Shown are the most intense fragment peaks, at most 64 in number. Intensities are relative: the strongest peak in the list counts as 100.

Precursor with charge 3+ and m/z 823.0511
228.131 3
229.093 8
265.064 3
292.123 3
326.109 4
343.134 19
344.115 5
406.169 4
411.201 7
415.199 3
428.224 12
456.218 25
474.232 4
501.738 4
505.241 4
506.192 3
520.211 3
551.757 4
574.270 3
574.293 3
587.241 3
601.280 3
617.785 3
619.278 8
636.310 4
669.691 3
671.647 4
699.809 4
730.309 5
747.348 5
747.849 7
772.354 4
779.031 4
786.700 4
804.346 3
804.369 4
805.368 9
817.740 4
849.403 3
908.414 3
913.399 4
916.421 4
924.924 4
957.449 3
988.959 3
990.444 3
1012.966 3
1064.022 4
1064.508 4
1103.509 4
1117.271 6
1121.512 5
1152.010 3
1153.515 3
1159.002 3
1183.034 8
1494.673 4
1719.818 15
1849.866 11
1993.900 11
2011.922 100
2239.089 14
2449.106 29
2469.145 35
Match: NNNIYQLNPYMTTEANHNTSK (prob. 90%)
Chemical formula: C104H159N31O37S; Calculated monoisotopic mass: 2466.1234 Da; Precursor error: +3.3 ppm; Explained intensity: 49%; Backbone bonds with an ion: 7 of 20; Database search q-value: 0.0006; Measured neutral mass: 2466.131 Da
Peak annotations: 551.757: y10^2 | 804.369: y14^2 | 924.924: y16^2 +QL | 2011.922: y17 +Y | 2239.089: y19 +NI | 229.093: b2 +NN | 343.134: b3 +N | 456.218: b4 +I | 619.278: b5 +Y | 747.348: b6 +Q | 916.421: y16-NH3^2 | 1993.900: y17-H2O | 326.109: b3-NH3 | 601.280: b5-H2O | 730.309: b6-NH3 | 957.449: b8-NH3 | 1152.010: b20-H2O^2 | 428.224: a4 | 505.241: NNIY internal

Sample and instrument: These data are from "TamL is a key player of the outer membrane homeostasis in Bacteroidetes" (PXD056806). The sample is from Flavobacterium johnsoniae. The digest was prepared with trypsin. MS used: timsTOF Pro.